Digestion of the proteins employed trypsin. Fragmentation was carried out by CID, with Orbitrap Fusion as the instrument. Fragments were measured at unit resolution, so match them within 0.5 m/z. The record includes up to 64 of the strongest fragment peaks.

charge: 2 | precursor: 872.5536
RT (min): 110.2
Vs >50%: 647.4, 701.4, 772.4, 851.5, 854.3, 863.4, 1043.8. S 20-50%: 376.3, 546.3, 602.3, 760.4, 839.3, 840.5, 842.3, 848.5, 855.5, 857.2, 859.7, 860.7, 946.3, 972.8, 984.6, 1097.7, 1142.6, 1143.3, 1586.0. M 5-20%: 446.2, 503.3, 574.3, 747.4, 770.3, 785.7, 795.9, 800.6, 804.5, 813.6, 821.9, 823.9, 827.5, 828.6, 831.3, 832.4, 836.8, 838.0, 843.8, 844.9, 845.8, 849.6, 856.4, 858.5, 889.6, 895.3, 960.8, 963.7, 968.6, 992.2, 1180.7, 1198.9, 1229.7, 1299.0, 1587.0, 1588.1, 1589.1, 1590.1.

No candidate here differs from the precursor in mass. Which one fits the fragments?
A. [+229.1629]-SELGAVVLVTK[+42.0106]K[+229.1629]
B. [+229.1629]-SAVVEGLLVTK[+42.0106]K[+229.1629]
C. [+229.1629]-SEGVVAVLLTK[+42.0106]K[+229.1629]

Selected: C, [+229.1629]-SEGVVAVLLTK[+42.0106]K[+229.1629]. Matched b and y ions per candidate: 8 for A, 8 for B and 16 for C.

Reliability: 0.99
Labelled peaks: b6 (772.4); y7 (1043.8); b5 (701.4); y3 (647.4); p-H2O++ (863.4); b4 (602.3); y1 (376.3); y4 (760.4); b8 (984.6); b9 (1097.7); y6 (972.8); y2 (546.3); y8 (1142.6); b3 (503.3); a4 (574.3); b2 (446.2); y10 (1299.0); b10 (1198.9); b10-H2O (1180.7)